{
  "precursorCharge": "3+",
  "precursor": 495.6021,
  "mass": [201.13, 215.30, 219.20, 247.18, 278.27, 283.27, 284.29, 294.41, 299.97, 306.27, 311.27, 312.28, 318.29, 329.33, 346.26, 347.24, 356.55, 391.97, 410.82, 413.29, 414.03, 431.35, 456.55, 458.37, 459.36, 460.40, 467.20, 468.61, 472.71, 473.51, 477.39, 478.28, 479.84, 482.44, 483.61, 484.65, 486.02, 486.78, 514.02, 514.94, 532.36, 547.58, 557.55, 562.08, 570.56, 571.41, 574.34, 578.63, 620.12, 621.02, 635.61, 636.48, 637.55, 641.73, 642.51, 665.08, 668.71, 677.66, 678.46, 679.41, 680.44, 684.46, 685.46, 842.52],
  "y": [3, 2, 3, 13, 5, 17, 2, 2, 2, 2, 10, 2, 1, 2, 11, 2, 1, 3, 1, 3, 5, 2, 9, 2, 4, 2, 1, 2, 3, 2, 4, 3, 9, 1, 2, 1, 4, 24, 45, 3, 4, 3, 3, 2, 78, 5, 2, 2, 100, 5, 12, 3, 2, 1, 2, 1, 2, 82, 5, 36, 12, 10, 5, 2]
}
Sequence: MDVLDEALLRPGR (prob. 0.99)
Modified residues: none
Molecular formula: C63H109N19O20S
Monoisotopic mass: 1483.7817 Da
Intensity explained: 61%
Cleavages seen: 6 of 12
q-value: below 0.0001
Neutral mass: 1483.784 Da
Residues the ladder does not order: A7-R13
Matched peaks:
| m/z | ion |
|---|---|
| 219.20 | a2+ |
| 247.18 | b2+ |
| 311.27 | y3-H2O+ |
| 346.26 | b3+ |
| 391.97 | y7++ |
| 456.55 | y8++ |
| 459.36 | b4+ |
| 460.40 | b4+ isotope |
| 514.02 | y9++ |
| 570.56 | y10++ |
| 620.12 | y11++ |
| 677.66 | y12++ |

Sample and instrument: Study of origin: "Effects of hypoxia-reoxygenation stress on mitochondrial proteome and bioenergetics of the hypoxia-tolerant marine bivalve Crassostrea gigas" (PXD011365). The sample is from Magallana gigas. Sample conditions: material: gill mitochondria; extract: phosphoprotein-enriched mitochondrial proteins. Digestion: trypsin. Fragments were measured at unit resolution, so match them within 0.5 m/z.